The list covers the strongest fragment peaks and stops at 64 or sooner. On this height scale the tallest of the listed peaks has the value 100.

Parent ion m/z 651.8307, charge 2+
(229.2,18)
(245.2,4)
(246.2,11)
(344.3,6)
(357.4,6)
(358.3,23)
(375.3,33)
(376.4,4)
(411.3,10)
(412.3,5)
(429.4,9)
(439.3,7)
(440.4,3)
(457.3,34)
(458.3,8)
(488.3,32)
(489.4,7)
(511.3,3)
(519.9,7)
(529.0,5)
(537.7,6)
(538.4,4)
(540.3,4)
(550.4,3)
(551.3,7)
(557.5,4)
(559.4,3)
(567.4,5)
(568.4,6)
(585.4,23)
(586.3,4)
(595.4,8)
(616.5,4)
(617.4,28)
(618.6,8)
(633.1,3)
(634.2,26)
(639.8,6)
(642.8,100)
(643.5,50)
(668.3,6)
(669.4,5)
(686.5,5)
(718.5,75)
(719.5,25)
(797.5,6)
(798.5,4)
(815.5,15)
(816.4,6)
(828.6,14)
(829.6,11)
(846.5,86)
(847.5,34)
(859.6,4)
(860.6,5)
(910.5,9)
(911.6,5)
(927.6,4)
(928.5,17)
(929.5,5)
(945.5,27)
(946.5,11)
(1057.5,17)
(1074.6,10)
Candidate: LDEVQTEIEAR (99%)
PTMs: none | Calculated monoisotopic mass: 1301.6463 Da | Precursor mass error: +0.4 ppm | Intensity explained: 76% | Precursor neutral mass: 1301.647 Da
Peak labels: 642.8 -> precursor-H2O++ | 846.5 -> y7+ | 718.5 -> y6+ | 847.5 -> y7+ isotope | 457.3 -> b4+ | 375.3 -> y3+ | 488.3 -> y4+ | 617.4 -> y5+ | 945.5 -> y8+ | 719.5 -> y6+ isotope | 358.3 -> b3+ | 585.4 -> b5+ | 229.2 -> b2+ | 1057.5 -> b9+ | 928.5 -> b8+ | 815.5 -> b7+ | 246.2 -> y2+ | 946.5 -> y8+ isotope | 1074.6 -> y9+ | 910.5 -> b8-H2O+ | 429.4 -> a4+ | 595.4 -> y10++ | 458.3 -> b4+ isotope | 618.6 -> y5+ isotope | 489.4 -> y4+ isotope | 439.3 -> b4-H2O+ | 797.5 -> b7-H2O+ | 668.3 -> b6-H2O+ | 816.4 -> b7+ isotope | 567.4 -> b5-H2O+ | 929.5 -> b8+ isotope | 586.3 -> b5+ isotope | 376.4 -> y3+ isotope | 927.6 -> y8-H2O+

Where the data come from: The study's record names Bathymodiolus thermophilus and Bathymodiolus azoricus. Sample conditions: material: gill tissue. The sample was digested using trypsin. The fragment scans are low resolution (about ±0.5 m/z).